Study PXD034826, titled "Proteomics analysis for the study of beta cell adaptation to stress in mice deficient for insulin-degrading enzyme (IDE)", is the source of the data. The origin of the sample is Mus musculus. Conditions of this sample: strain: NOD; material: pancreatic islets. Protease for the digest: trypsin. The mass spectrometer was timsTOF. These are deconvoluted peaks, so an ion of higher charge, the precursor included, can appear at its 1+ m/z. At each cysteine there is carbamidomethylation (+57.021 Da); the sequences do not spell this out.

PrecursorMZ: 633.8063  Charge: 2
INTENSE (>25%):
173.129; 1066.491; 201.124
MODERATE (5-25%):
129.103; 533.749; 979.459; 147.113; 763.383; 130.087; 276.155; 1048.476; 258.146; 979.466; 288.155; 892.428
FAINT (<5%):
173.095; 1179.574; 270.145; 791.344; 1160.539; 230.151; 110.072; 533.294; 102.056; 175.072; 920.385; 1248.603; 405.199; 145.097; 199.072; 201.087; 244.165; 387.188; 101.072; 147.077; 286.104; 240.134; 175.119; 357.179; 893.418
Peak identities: 147.113 [y1 +K] | 276.155 [y2 +E] | 405.199 [y3 +E] | 533.294 [y4 +K] | 763.383 [y6 +ET] | 892.428 [y7 +E] | 979.459 [y8 +S] | 1066.491 [y9 +S] | 533.749 [y9(2+)] | 1179.574 [y10 +L] | 201.124 [b2 +SL] | 288.155 [b3 +S] | 129.103 [y1-18] | 130.087 [y1-17] | 258.146 [y2-18] | 387.188 [y3-18] | 1048.476 [y9-18] | 270.145 [b3-18] | 357.179 [b4-18] | 173.129 [a2] | 147.077 [internal SS-28] | 175.072 [internal SS] | 230.151 [internal TK] | 102.056 [immonium E]
Peptide call: SLSSEETKEEK
How sure: 99%
Other possibilities: none
Mods: none | Elemental formula: C51H87N13O24 | Theoretical neutral mass: 1265.5987 Da | Error: -0.5 ppm | Explained intensity: 87% | Bonds covered: 9 of 10 | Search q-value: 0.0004 | From protein: Steroid receptor RNA activator 1 (Sra1, Q80VJ2) | Location: 193-203 | Measured neutral mass: 1265.598 Da | Order not shown by the fragments: E6-T7